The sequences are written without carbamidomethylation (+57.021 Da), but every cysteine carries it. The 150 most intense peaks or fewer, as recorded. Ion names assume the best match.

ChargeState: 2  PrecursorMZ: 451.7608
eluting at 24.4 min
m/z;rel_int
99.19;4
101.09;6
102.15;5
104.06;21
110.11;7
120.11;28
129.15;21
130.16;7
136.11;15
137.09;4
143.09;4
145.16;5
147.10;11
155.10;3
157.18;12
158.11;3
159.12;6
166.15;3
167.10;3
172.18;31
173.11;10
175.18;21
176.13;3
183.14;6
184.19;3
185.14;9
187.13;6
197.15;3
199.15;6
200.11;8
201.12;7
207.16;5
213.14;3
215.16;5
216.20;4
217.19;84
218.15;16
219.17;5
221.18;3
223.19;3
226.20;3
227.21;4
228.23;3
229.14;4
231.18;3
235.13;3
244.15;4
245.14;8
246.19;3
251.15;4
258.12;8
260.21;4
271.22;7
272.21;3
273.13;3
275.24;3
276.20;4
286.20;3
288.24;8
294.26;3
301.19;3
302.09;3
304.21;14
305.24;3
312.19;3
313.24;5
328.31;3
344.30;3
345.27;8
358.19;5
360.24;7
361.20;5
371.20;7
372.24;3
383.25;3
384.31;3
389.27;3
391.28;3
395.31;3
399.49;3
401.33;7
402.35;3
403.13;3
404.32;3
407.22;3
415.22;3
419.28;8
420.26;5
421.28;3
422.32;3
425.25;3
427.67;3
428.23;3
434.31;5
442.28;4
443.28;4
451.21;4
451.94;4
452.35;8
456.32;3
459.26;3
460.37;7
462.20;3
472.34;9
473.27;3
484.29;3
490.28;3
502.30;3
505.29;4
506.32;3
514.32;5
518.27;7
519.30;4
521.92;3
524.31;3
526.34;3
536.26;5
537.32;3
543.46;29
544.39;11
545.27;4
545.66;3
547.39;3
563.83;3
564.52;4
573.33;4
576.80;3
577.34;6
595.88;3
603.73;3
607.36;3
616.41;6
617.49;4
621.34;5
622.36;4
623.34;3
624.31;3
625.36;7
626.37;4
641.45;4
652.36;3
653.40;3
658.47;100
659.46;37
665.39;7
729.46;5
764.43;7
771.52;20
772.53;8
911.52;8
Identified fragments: 175.18 y1; 288.24 y2; 401.33 y3; 472.34 y4; 543.46 y5; 658.47 y6; 771.52 y7; 245.14 b2; 360.24 b3; 502.30 b5; 157.18 y1-H2O; 484.29 b5-H2O; 217.19 a2; 473.27 y4 isotope; 544.39 y5 isotope; 659.46 y6 isotope; 772.53 y7 isotope
Call: MIDAAILR [near certain]
Calculated monoisotopic mass: 901.5055 Da | Mass error: +1.7 ppm | Bond coverage: 7 of 7 | Protein: histidine kinase (Nmar_0460, A9A170)

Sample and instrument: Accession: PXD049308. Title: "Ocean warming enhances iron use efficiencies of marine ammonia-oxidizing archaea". Sample from Nitrosopumilus maritimus SCM1. The sample: strain: SCM1; material: whole cells; medium: trace metal clean medium with 1 mM ammonia. Digestion: trypsin. Source instrument: Orbitrap Fusion. Fragment masses are of low resolution, good to about 0.5 m/z.